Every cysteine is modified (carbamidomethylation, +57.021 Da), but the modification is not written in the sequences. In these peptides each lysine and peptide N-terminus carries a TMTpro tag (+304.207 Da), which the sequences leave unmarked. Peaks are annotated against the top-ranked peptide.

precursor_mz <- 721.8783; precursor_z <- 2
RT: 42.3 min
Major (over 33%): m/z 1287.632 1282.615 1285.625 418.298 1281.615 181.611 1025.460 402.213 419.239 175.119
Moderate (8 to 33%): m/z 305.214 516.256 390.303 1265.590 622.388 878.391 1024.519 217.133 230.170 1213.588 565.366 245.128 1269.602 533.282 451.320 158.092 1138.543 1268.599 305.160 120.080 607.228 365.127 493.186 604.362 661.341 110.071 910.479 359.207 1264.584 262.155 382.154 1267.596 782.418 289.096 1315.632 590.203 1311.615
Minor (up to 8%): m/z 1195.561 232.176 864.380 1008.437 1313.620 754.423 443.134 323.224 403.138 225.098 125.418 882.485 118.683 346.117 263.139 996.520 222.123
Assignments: 175.119 y(1) +R, 419.239 y(3) +PF, 533.282 y(4) +N, 661.341 y(5) +Q, 878.391 y(7) +GC, 1025.460 y(8) +F, 418.298 b(1) +I, 565.366 b(2) +F, 622.388 b(3) +G, 782.418 b(4) +C, 910.479 b(5) +Q, 1024.519 b(6) +N, 158.092 y(1)-NH3, 305.160 y(2)-NH3, 402.213 y(3)-NH3, 516.256 y(4)-NH3, 1008.437 y(8)-NH3, 390.303 a(1), 754.423 a(4), 882.485 a(5), 996.520 a(6), 346.117 int. GCQ, 365.127 int. FGC, 403.138 int. CQN, 493.186 int. FGCQ, 120.080 imm(F), 305.214 whole tag
Proposed sequence: IFGCQNPFR (99%)
Calculated monoisotopic mass: 1441.7461 Da; Backbone bonds with an ion: 7 of 8; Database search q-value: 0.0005; Taxon: Homo sapiens; Precursor neutral mass: 1441.742 Da; Order taken from the database: P7-F8

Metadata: The sample was taken from Homo sapiens. The sample: material: Merkel cell carcinoma cells. The proteins underwent trypsin digestion. The peptide ions were fragmented by HCD; the mass spectrometer was Orbitrap Eclipse.